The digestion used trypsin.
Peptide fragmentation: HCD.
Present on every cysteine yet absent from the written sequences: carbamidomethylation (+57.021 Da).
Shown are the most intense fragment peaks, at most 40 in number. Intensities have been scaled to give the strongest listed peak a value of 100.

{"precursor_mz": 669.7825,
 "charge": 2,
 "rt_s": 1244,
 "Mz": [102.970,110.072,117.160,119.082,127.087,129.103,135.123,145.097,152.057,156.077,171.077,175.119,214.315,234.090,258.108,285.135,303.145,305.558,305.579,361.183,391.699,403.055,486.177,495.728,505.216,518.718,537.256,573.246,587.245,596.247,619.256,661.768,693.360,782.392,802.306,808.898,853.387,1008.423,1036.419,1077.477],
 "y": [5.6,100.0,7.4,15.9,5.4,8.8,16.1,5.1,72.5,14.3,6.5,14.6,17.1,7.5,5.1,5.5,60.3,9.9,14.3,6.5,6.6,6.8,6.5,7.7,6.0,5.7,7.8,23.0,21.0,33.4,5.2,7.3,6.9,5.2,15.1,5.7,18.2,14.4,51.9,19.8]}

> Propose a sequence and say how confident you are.
TCSHCRPHHF (99%)

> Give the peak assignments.
303.145 = y2; 537.256 = y4; 693.360 = y5; 853.387 = y6; 495.728 = y7^2; 1077.477 = y8; 619.256 = y9^2; 486.177 = b4; 802.306 = b6; 1036.419 = b8; 518.718 = b8^2; 587.245 = b9^2; 285.135 = y2-H2O; 234.090 = a2; 1008.423 = a8; 110.072 = immonium H